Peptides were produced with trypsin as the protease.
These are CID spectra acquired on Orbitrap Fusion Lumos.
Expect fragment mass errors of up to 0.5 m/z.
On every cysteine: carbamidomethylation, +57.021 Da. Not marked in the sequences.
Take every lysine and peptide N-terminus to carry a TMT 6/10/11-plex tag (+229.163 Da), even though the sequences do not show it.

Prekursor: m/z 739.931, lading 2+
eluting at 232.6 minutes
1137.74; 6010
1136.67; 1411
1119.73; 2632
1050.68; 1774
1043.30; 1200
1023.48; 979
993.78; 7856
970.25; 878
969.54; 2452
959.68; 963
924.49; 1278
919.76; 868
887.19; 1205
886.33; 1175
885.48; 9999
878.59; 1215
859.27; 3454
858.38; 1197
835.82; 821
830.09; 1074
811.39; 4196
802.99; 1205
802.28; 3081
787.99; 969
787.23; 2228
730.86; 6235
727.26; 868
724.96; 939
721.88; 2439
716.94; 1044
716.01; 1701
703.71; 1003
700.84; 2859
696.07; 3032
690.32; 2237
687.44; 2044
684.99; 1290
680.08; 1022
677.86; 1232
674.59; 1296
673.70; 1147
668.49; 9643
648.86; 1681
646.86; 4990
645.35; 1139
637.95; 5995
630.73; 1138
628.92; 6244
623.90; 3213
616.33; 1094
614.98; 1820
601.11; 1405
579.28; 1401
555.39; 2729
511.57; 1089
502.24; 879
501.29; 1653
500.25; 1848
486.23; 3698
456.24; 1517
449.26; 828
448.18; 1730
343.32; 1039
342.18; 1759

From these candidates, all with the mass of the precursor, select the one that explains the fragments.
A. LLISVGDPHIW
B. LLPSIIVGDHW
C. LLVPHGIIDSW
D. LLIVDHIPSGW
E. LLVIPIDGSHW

Option E. Looking at matched b and y ions, we get 5 for A, 7 for B, 9 for C, 8 for D and 16 for E.

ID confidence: 99%
Fragment matches:
- y2, 342.18
- b2, 456.24
- y4, 486.23
- b3, 555.39
- y5, 601.11
- b10²⁺, 637.95
- b4, 668.49
- precursor-H2O²⁺, 730.86
- y7, 811.39
- b6, 878.59
- y8, 924.49
- b7, 993.78
- y9, 1023.48
- b8, 1050.68
- b9-H2O, 1119.73
- y10, 1136.67
- b9, 1137.74